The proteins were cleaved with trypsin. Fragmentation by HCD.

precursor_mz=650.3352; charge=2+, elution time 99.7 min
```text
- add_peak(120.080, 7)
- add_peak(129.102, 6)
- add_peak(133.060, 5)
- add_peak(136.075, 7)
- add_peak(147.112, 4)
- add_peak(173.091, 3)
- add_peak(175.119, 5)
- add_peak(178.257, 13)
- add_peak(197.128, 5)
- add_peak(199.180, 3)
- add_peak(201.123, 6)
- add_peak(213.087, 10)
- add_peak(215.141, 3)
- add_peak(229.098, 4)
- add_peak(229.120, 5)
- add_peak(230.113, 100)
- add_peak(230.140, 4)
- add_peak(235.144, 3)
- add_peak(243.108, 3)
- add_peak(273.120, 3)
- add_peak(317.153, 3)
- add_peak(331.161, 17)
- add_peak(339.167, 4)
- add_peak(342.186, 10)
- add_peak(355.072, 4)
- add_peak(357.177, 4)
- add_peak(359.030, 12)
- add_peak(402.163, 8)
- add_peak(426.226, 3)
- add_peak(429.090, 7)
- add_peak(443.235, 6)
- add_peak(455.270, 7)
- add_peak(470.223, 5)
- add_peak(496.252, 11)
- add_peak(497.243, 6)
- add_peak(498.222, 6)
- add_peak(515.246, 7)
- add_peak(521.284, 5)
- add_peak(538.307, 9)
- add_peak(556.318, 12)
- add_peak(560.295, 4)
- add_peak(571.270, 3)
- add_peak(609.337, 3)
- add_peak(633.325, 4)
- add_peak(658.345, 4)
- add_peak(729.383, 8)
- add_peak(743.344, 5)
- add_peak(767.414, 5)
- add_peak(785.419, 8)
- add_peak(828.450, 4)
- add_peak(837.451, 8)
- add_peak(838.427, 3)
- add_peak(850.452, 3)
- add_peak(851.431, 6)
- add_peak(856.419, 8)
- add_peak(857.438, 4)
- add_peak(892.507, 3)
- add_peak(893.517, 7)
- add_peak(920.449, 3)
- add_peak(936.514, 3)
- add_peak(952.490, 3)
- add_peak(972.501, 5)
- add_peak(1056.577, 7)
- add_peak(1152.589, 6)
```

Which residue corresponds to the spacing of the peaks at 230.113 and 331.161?
The gap comes to 101.048. The residue that fits is threonine (T), residue mass 101.048.

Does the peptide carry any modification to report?
Modifications to report: none.

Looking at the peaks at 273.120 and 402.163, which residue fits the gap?
Peak-to-peak difference 129.043; matches glutamate (E), residue mass 129.043.

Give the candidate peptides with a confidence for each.
TGNELPMILTPN
Est. probability: 99%
Runners-up: -

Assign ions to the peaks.
* 133.060 = y1
* 197.128 = int. LT-H2O
* 213.087 = y2-NH3
* 215.141 = int. LT
* 230.113 = y2
* 273.120 = b3
* 331.161 = y3
* 339.167 = int. NEL-H2O
* 342.186 = int. LPM
* 357.177 = int. NEL
* 402.163 = b4
* 455.270 = int. LPMI
* 497.243 = b5-H2O
* 498.222 = b5-NH3
* 515.246 = b5
* 556.318 = int. PMILT
* 743.344 = b7
* 767.414 = y7-H2O
* 785.419 = y7
* 856.419 = b8
* 952.490 = b9-NH3

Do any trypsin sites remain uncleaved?
Count: 0.

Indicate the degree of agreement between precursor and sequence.
Using the theoretical m/z of 650.3343, one obtains an error of +1.4 ppm.

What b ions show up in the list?
b3, b4, b5, b7 and b8.

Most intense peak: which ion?
m/z 230.113, ion y2, the last 2 residues (PN), charge 1+.